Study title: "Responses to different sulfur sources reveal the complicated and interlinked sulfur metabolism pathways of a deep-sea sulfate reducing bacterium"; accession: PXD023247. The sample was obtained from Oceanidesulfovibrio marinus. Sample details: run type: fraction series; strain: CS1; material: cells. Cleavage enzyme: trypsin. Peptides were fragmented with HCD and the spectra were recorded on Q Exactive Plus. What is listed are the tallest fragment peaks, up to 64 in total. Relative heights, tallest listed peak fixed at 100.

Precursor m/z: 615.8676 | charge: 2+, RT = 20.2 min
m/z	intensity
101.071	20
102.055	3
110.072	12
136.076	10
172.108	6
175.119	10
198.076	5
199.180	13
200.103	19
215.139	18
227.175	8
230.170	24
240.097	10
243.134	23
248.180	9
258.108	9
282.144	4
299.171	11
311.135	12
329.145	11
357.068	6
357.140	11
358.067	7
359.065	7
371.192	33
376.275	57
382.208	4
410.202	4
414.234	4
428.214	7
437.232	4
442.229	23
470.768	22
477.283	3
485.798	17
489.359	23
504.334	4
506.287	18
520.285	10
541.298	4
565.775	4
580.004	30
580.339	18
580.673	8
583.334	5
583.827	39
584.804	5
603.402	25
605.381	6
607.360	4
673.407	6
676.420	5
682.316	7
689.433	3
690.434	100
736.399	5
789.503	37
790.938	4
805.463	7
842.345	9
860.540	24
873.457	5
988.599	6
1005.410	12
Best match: IEQAVSNLK[TMT6plex], 99%
Elemental formula: C51[13C]4H96N13[15N]O17 | Monoisotopic mass: 1229.7182 Da | Cleavages seen: 7 of 8 | Neutral mass: 1229.721 Da
Annotation: 101.071 immonium Q; 102.055 immonium E; 172.108 int QA-CO; 200.103 int QA; 215.139 a2+; 230.170 intact tag; 240.097 int EQ-H2O; 243.134 b2+; 258.108 int EQ; 299.171 int QAV; 311.135 int EQA-H2O; 329.145 int EQA; 371.192 b3+; 376.275 y1+; 414.234 a4+; 428.214 int EQAV; 442.229 b4+; 485.798 y7-H2O++; 489.359 y2+; 541.298 b5+; 603.402 y3+; 673.407 y4-NH3+; 690.434 y4+; 789.503 y5+; 860.540 y6+; 988.599 y7+